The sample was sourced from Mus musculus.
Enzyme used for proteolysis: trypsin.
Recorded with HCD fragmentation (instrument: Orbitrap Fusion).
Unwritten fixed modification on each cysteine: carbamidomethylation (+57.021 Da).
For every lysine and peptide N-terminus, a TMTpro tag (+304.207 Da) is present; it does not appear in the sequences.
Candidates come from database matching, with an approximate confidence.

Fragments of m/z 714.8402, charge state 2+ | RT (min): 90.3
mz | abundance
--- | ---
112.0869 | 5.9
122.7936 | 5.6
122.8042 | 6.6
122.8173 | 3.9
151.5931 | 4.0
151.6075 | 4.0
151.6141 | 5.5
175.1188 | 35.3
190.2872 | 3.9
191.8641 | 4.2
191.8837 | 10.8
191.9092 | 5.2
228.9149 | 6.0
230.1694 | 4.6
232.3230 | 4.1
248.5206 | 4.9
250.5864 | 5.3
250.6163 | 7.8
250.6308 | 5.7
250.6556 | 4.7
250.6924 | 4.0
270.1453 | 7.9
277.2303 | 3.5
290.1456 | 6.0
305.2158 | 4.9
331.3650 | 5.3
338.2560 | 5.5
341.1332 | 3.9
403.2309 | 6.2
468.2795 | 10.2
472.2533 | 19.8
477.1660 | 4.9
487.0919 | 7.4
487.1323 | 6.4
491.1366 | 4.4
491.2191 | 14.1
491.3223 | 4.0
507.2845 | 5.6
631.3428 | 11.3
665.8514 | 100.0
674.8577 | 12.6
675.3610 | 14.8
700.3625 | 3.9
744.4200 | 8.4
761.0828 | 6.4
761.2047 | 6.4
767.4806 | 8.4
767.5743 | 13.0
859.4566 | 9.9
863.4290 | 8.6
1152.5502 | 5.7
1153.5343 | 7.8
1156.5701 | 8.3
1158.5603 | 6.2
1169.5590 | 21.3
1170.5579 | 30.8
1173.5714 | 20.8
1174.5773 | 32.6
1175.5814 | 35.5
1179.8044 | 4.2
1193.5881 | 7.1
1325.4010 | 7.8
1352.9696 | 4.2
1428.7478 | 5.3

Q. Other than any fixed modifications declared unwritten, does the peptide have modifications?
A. Yes, namely phosphorylation on S5.

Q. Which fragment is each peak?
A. y(1) at 175.1188, y(2) at 290.1456, y(3) at 403.2309, b(1) at 468.2795, b(2) at 631.3428, b(3) at 744.4200, b(4) at 859.4566, y(4)-98 at 472.2533, y(6)-98 at 700.3625, y(7)-98 at 863.4290, b(7)-98 at 1156.5701, precursor-98^2+ at 665.8514, imm. R-17 at 112.0869, cleaved tag at 305.2158

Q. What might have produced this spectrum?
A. YYLDS[+79.9663]LDR (0.99)

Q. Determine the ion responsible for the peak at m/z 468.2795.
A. m/z 468.2795 is assigned as b(1), that is, the first residue (Y), charge 1+.

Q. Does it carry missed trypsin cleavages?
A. No missed cleavages.